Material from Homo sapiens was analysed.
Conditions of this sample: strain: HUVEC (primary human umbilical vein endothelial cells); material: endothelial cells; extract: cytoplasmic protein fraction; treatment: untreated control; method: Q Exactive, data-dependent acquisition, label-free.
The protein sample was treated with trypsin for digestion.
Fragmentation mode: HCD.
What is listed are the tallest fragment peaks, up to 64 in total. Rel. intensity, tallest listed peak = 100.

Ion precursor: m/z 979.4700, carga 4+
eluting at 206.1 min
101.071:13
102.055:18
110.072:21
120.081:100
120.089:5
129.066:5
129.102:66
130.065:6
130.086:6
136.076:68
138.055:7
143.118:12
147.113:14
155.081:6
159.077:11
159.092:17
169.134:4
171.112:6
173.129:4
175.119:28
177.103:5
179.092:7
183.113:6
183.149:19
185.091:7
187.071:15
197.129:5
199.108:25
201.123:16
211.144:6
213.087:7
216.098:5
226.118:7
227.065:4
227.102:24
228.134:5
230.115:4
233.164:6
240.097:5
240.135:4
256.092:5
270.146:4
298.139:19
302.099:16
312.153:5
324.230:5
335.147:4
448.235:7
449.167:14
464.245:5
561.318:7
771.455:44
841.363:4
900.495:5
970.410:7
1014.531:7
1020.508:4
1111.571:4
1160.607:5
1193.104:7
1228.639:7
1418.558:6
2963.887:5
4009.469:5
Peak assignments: 175.119 is y1; 335.147 is y2; 448.235 is y3; 561.318 is y4; 771.455 is y6; 900.495 is y7; 1014.531 is y8; 841.363 is b7; 970.410 is b8; 1418.558 is b12; 240.135 is b2-H2O; 298.139 is internal PEA; 302.099 is internal EDG; 449.167 is internal FGED; 102.055 is immonium E; 120.081 is immonium F; 136.076 is immonium Y
ID: KEDGTFYEFGEDIPEAPERLM[+15.9949]TDTINEPILLC[+57.0215]R
Confidence: 90%
Precursor mass error: +3.0 ppm | Matched intensity: 45% | Backbone bonds with an ion: 10 of 32 | Taxon: Homo sapiens | Measured neutral mass: 3913.851 Da | Residues the ladder does not order: K1-Y7, F9-D12, I13-I25, P28-I29